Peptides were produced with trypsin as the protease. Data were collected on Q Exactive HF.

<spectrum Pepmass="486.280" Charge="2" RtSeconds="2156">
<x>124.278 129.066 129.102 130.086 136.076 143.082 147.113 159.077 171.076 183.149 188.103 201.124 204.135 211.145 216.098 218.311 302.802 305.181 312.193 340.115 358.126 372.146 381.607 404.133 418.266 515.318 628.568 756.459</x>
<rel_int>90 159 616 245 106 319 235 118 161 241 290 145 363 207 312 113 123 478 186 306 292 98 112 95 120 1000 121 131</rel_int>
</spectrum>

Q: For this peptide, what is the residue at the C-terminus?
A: The residue is lysine (K).

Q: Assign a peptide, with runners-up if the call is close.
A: NTGALPLTGK
Probability: 0.99

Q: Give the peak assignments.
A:
129.066: internal-GA
129.102: y1-H2O
130.086: y1-NH3
147.113: y1
159.077: internal-TG
183.149: internal-LP-CO
188.103: a2
204.135: y2
211.145: internal-LP
216.098: b2
305.181: y3
312.193: internal-PLT
418.266: y4
515.318: y5
756.459: y8

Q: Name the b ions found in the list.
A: b2.